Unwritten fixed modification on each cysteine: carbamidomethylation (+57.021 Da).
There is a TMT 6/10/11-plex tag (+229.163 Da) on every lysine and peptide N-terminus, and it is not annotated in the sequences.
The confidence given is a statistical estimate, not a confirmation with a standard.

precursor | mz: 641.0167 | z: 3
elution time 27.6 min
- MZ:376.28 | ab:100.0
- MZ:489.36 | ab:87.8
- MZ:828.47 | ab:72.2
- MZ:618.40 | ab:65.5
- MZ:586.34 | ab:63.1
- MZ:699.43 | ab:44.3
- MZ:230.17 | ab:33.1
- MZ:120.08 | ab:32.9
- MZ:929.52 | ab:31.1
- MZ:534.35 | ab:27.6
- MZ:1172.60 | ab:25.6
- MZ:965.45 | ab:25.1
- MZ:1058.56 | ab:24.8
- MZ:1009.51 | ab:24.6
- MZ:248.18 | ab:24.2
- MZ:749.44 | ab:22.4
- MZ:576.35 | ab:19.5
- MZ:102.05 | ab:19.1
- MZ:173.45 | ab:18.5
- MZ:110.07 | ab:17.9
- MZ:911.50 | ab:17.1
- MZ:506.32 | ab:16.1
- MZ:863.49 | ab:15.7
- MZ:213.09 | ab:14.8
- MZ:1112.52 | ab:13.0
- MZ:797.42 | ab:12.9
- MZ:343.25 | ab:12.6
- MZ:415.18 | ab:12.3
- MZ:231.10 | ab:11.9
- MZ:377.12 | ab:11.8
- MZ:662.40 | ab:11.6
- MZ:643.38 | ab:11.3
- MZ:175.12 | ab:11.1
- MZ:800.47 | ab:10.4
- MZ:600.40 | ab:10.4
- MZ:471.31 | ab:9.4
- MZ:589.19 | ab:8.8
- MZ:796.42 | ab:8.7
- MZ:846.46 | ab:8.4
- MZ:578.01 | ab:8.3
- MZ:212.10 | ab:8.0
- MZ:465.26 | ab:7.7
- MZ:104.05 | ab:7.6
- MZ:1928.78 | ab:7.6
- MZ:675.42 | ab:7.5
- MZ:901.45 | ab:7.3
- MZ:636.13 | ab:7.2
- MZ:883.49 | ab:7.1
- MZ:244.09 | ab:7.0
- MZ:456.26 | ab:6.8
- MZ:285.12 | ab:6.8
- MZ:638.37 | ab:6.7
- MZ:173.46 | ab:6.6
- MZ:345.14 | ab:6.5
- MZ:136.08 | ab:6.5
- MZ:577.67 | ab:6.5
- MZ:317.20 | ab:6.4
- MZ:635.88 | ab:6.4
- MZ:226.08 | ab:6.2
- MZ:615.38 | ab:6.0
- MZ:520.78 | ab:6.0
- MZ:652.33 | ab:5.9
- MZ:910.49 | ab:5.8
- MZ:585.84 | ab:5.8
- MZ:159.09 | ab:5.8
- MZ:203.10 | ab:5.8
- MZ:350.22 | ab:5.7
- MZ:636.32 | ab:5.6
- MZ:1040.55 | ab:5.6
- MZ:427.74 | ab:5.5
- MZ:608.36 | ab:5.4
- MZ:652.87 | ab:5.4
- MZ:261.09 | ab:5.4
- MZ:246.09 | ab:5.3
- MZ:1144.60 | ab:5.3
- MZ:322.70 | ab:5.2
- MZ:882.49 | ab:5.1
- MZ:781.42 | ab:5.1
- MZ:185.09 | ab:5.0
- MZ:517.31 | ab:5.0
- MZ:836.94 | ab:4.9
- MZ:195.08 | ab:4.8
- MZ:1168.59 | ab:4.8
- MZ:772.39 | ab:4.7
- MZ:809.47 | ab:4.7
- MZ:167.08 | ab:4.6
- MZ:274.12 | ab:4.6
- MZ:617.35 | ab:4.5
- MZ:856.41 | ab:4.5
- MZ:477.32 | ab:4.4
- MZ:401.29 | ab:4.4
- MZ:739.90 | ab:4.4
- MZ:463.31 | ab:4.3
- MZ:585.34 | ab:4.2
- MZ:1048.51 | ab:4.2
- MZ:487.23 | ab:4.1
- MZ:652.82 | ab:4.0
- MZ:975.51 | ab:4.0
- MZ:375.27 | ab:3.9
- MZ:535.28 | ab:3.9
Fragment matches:
ion	m/z
y1	376.28
y2	489.36
y3	618.40
y4	749.44
y5	863.49
b1	343.25
b2	471.31
b3	586.34
b4	699.43
b5	828.47
b6	929.52
b7	1058.56
b8	1172.60
y3-18	600.40
y5-17	846.46
y6-17	975.51
b6-18	911.50
b7-18	1040.55
a5	800.47
a8	1144.60
int(ET-28)	203.10
int(ET-18)	213.09
int(ET)	231.10
int(QD)	244.09
int(NM)	246.09
int(ME)	261.09
int(TEN)	345.14
imm(E)	102.05
imm(M)	104.05
tag ion	230.17
Assignment: IQDLETENMELK
ID confidence: 99%
Modifications: only the fixed ones
Molecular formula: C77[13C]8H143N17[15N]2O28S
Share of listed intensity explained: 56%
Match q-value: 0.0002
Protein's organism: Homo sapiens

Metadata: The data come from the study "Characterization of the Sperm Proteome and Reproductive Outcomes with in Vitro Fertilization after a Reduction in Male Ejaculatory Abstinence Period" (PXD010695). Sample from Homo sapiens. Recorded for this sample: material: sperm from semen; clinical group: normal. Proteolytic enzyme: trypsin. Tandem mass spectra were obtained on Orbitrap Fusion by means of HCD fragmentation.